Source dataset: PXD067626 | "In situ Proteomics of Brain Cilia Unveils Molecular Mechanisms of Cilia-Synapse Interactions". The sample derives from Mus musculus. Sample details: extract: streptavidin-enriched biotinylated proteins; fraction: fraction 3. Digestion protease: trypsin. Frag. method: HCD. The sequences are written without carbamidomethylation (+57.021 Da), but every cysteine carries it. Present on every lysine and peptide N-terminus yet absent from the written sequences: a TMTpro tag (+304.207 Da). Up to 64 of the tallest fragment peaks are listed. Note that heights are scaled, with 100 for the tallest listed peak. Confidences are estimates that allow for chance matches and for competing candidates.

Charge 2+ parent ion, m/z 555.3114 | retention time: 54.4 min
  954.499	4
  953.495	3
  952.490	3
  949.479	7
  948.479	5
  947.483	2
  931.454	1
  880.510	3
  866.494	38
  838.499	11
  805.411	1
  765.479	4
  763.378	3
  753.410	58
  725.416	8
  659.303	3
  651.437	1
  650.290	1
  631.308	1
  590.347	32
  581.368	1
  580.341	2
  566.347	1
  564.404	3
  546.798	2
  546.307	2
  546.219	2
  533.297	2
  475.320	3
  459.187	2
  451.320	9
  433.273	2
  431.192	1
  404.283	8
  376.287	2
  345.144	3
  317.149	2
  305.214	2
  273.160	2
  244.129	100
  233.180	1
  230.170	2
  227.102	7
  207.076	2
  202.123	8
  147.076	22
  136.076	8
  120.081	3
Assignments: 147.076 y1 +Q; 244.129 y2 +P; 404.283 b1 +V; 475.320 b2 +A; 590.347 b3 +D; 753.410 b4 +Y; 866.494 b5 +I; 227.102 y2-NH3; 376.287 a1; 725.416 a4; 838.499 a5; 546.307 p-H2O++; 546.798 p-NH3++; 136.076 immonium Y; 305.214 tag ion
Ranking:
1) VADYIPQ | near certain
Modified residues: only the fixed ones; Molecular formula: C45[13C]7H81N9[15N]2O15; Monoisotopic mass: 1108.6089 Da; Intensity explained: 77%; Bonds covered: 6 of 6; Measured neutral mass: 1108.608 Da; Order not fixed by the main ion series: none